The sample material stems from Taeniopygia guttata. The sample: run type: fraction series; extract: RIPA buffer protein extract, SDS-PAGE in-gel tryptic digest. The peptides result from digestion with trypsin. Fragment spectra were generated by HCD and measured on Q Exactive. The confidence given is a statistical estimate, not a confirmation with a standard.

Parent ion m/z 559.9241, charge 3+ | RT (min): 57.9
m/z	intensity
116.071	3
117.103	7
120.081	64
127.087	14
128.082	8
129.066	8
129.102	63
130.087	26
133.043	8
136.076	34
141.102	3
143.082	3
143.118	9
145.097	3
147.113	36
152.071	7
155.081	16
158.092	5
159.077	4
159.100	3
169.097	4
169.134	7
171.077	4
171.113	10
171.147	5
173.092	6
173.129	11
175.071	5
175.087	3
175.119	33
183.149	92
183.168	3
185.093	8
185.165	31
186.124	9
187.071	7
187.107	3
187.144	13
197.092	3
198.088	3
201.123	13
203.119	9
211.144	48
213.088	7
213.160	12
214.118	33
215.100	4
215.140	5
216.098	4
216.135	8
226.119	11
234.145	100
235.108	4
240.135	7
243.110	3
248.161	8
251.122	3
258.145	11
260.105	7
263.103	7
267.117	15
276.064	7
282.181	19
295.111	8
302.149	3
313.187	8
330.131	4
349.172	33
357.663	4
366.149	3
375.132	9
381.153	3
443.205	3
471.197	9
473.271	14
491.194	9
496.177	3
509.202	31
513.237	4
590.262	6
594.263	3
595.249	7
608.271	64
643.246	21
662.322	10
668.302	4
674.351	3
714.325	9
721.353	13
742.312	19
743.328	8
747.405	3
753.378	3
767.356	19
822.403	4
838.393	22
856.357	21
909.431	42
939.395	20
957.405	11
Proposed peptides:
1. FDAHGDVNTIVC(cam)N(deam)SK: confident
Modified residues: carbamidomethylation on C12 and deamidation on N13
Formula: C70H108N20O26S
Calculated monoisotopic mass: 1676.7464 Da
Share of listed intensity explained: 43%
Bonds covered: 11 of 14
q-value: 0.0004
Organism: Taeniopygia guttata
Observed mass: 1676.750 Da
Residues the ladder does not order: F1-D2, A3-H4, G5-D6
Peak identities:
y2	234.145
y5	608.271
imm. F	120.081
y1-H2O	129.102
y1	147.113
y3	349.172
y4	509.202
y1-NH3	130.087
b8	856.357
b6	643.246
b9-H2O	939.395
b7	742.312
y6	721.353
b9	957.405
int(VC(cam)N(deam))	375.132
a7	714.325
y4-H2O	491.194
b4	471.197
y2-H2O	216.135
imm. C(cam)	133.043
b2	263.103
y5-H2O	590.262
y7	822.403
a2	235.108
a4	443.205
y3²⁺	175.087
int(DAHG)	381.153